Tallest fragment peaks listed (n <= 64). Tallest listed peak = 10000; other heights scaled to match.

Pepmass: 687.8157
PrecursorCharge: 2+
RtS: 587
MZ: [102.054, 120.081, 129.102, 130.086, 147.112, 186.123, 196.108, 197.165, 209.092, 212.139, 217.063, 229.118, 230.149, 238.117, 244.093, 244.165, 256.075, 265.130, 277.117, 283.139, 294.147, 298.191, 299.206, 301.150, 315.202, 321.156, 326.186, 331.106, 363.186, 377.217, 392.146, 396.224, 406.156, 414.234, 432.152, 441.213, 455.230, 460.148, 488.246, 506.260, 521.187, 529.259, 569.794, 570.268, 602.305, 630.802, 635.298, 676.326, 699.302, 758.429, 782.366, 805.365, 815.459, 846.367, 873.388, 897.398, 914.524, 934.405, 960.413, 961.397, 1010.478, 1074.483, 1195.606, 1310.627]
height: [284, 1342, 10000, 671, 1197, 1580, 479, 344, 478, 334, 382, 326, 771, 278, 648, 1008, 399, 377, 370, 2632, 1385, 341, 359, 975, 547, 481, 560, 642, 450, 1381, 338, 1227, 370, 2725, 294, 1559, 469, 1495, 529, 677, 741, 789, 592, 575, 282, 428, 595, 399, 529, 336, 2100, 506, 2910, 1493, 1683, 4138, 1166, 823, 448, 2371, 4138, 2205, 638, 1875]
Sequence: DGKLDFEEFM(+15.99)K
Match probability: 0.99
Modified residues: oxidation on M10
Calculated monoisotopic mass: 1373.6173 Da
Bond coverage: 8 of 10
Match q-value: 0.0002
Observed mass: 1373.617 Da
Annotation: 102.054 is immonium E; 120.081 is immonium F; 129.102 is y1-H2O; 130.086 is y1-NH3; 147.112 is y1; 230.149 is y2-CH4SO; 265.130 is b5++; 277.117 is y2-NH3; 283.139 is b3-H2O; 294.147 is y2; 299.206 is internal GKL; 301.150 is b3; 377.217 is y3-CH4SO; 392.146 is internal DFE; 396.224 is b4-H2O; 414.234 is b4; 441.213 is y3; 506.260 is y4-CH4SO; 521.187 is internal DFEE; 529.259 is b5; 570.268 is y4; 635.298 is y5-CH4SO; 676.326 is b6; 699.302 is y5; 782.366 is y6-CH4SO; 805.365 is b7; 846.367 is y6; 897.398 is y7-CH4SO; 934.405 is b8; 961.397 is y7; 1010.478 is y8-CH4SO; 1074.483 is y8

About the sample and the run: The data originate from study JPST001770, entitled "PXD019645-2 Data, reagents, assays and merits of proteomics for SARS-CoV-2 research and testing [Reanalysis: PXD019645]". Proteolysis was carried out with trypsin. Spectra were acquired on Orbitrap Fusion Lumos.